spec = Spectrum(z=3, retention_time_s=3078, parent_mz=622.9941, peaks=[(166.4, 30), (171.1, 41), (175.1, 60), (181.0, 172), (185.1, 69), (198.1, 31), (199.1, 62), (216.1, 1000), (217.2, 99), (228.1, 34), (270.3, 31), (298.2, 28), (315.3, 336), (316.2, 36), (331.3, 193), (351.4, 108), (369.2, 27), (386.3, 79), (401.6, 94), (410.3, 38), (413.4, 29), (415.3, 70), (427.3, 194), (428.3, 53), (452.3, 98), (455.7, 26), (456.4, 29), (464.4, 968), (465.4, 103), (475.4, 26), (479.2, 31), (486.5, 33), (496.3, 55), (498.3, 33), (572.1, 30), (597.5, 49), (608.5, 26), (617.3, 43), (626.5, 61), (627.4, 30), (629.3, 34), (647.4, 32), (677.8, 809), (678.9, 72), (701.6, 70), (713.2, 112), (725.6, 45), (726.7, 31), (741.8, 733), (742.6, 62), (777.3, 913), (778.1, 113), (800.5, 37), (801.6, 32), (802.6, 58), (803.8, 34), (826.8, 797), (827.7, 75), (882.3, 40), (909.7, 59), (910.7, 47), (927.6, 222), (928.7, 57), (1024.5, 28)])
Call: SQVAGAPTIDPEGVVDRR [confident, 99%]
Elemental formula: C78H131N25O28 | Calculated monoisotopic mass: 1865.9595 Da | Explained intensity: 74% | Bond coverage: 9 of 17 | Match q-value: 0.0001 | Precursor neutral mass: 1865.960 Da | Stretches of unproven order: S1-Q2, P7-D10, P11-E12, G13-D16
Explained peaks: 216.1 b(2), 464.4 y(8) 2+, 777.3 y(15) 2+, 677.8 y(12) 2+, 826.8 y(16) 2+, 741.8 y(14) 2+, 315.3 b(3), 927.6 y(8), 331.3 y(2), 713.2 y(13) 2+, 351.4 y(6) 2+, 452.3 y(12) 3+, 386.3 b(4), 701.6 y(6), 626.5 y(5)-H2O, 175.1 y(1), 909.7 y(8)-H2O, 928.7 y(8) 13C, 496.3 b(6)-H2O

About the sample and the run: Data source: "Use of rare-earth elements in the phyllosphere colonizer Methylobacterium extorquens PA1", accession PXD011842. Source species: Methylorubrum extorquens PA1. Sample conditions: strain: PA1; material: bacterial cells. Enzyme used for proteolysis: trypsin. The measurements used Orbitrap Fusion as the mass spectrometer and HCD for fragmentation. Low-resolution MS/MS; allow 0.5 m/z on fragment masses.